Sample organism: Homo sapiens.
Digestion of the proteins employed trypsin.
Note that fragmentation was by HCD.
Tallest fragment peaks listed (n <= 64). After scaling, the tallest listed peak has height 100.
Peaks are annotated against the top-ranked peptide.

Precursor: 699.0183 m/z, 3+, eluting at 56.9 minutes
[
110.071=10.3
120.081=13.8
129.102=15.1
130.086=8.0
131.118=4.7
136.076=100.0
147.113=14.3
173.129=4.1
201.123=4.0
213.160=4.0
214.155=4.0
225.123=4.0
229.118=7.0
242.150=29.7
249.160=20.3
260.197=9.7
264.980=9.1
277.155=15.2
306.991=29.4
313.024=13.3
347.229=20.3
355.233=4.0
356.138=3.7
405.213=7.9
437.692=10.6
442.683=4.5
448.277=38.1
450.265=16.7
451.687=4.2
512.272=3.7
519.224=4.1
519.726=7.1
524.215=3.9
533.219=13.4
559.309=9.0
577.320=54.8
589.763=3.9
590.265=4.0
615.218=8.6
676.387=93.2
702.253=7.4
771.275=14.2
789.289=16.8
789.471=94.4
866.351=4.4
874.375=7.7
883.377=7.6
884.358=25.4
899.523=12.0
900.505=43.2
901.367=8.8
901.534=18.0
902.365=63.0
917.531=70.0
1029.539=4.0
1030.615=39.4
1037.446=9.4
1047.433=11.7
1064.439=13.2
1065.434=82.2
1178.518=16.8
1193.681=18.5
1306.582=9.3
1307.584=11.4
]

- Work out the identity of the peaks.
  y1 147.113, y2 260.197, y3 347.229, y4 448.277, y5 577.320, y6 676.387, y7 789.471, y8 917.531, y9 1030.615, y10 1193.681, b3 356.138, b6 615.218, b7 702.253, b8 789.289, b9 902.365, b9 2+ 451.687, b10 1065.434, b10 2+ 533.219, b11 1178.518, b11 2+ 589.763, b12 1306.582, y1-H2O 129.102, y1-NH3 130.086, y5-H2O 559.309, y8-H2O 899.523, y8-NH3 900.505, y8-H2O 2+ 450.265, b8-H2O 771.275, b9-H2O 884.358, b9-H2O 2+ 442.683, b10-H2O 1047.433, b10-H2O 2+ 524.215, a9 874.375, int SL-CO 173.129, int SL 201.123, int LV 213.160, int LQ-CO 214.155, int VE 229.118, int LQ 242.150, int LY-CO 249.160, int LY 277.155, int LQL 355.233, int YLQ 405.213, imm(H) 110.071, imm(Y) 136.076, b11 2+ 13C 590.265, b12 13C 1307.584

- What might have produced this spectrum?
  {"MSHGSN(deam)SSLYLQLVETSLK": 0.99}

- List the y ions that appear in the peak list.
  y1, y2, y3, y4, y5, y6, y7, y8, y9 and y10.

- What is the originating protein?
  Serine/threonine-protein kinase PDIK1L (PDIK1L, Q8N165), residues 84 to 102.

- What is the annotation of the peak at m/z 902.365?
  Peak at m/z 902.365, assigned b9: the first 9 residues (MSHGSNSSL), charge 1+.